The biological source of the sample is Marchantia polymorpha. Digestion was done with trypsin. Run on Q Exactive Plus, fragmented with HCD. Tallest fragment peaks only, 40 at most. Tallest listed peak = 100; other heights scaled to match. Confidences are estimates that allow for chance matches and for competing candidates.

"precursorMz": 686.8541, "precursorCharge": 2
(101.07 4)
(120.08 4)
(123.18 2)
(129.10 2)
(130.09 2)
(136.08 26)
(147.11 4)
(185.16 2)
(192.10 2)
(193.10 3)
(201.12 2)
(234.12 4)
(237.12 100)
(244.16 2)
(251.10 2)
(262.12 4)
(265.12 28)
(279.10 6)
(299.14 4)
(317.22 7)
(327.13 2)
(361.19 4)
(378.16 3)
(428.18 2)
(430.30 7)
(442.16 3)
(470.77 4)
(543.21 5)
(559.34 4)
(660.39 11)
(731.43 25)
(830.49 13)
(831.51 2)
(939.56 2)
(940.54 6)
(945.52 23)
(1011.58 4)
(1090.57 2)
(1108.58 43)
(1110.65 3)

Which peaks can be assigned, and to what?
y1 +K	147.11
y3 +GL	317.22
y4 +L	430.30
y5 +E	559.34
y6 +T	660.39
y7 +A	731.43
y8 +V	830.49
y9 +D	945.52
y10 +Y	1108.58
b2 +TY	265.12
b3 +Y	428.18
b4 +D	543.21
y1-H2O	129.10
y1-NH3	130.09
y10-H2O	1090.57
a2	237.12
internal YD-CO	251.10
internal YD	279.10
internal YY-CO	299.14
internal YY	327.13
internal YDV	378.16
internal YYD	442.16
imm Y	136.08

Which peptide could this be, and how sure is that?
TYYDVATELGLK (very high, 99%)

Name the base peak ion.
The signal at m/z 237.12 corresponds to a2, namely the first 2 residues (TY), charge 1+, minus CO.

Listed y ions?
y1, y3, y4, y5, y6, y7, y8, y9 and y10.

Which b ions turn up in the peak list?
b2, b3 and b4.